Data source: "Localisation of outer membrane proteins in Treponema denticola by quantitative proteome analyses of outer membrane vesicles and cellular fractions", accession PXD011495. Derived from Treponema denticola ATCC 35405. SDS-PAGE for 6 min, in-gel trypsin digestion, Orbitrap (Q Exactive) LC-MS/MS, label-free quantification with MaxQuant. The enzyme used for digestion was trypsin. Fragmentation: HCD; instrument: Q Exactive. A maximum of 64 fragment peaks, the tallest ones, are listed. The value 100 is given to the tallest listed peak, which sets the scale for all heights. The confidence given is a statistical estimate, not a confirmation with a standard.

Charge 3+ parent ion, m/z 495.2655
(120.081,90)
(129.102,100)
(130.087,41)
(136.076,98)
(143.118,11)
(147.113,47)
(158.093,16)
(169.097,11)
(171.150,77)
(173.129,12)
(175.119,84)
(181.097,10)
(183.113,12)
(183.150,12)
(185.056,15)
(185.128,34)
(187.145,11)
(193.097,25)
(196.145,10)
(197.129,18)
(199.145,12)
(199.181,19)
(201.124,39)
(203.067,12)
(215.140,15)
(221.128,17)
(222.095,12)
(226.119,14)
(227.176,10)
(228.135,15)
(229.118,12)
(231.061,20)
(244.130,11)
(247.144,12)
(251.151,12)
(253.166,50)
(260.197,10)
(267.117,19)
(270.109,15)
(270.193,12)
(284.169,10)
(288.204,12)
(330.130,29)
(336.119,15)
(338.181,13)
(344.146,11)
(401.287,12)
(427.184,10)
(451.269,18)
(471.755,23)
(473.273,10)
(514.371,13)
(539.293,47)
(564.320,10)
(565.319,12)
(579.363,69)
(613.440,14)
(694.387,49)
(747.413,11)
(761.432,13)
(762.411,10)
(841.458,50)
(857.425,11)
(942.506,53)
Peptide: VVDDLTFDKIYR (0.99)
PTMs: none; Monoisotopic mass: 1482.7718 Da; Mass error: +1.9 ppm; Explained intensity: 52%; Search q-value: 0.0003; Neutral mass: 1482.775 Da
Annotated peaks:
y(1) 175.119
y(2) 338.181
y(3) 451.269
y(4) 579.363
y(5) 694.387
y(6) 841.458
y(7) 942.506
y(7)²⁺ 471.755
b(2) 199.145
y(1)-NH3 158.093
a(2) 171.150
internal LT-CO 187.145
internal LT-H2O 197.129
internal DL-CO 201.124
internal DD-CO 203.067
internal LT 215.140
internal DL 229.118
internal DD 231.061
internal DK 244.130
internal VDD 330.130
internal DDL 344.146
imm. F 120.081
imm. Y 136.076